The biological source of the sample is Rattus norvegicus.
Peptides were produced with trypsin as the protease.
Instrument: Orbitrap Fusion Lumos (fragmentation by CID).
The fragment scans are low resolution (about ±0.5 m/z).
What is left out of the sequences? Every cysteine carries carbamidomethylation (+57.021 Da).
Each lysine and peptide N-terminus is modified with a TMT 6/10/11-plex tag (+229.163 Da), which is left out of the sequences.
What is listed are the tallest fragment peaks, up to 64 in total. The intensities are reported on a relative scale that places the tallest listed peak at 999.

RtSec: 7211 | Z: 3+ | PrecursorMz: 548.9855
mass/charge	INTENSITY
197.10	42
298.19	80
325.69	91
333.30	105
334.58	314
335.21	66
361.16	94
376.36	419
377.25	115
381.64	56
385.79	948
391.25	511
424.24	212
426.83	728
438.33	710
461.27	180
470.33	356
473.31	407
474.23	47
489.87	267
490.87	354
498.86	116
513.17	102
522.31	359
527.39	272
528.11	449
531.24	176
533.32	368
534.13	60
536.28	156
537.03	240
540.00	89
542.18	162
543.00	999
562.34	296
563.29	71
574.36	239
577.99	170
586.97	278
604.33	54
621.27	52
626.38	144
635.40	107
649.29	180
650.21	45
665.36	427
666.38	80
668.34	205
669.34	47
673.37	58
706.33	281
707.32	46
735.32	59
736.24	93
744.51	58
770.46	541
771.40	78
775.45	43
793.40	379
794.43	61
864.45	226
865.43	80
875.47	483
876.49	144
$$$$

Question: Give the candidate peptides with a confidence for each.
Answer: SITHLASGSWK (0.99)

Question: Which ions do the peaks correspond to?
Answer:
376.36,y1
562.34,y2
649.29,y3
706.33,y4
793.40,y5
864.45,y6
665.36,y10++
531.24,b3
668.34,b4
334.58,b4++
391.25,b5++
426.83,b6++
470.33,b7++
498.86,b8++
542.18,b9++
635.40,b10++
775.45,y5-H2O
461.27,b7-H2O++
533.32,b9-H2O++
626.38,b10-H2O++
543.00,parent-H2O+++
377.25,y1 isotope
563.29,y2 isotope
650.21,y3 isotope
669.34,b4 isotope
707.32,y4 isotope
794.43,y5 isotope
865.43,y6 isotope

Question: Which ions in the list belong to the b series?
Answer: b3, b4, b5, b6, b7, b8, b9 and b10.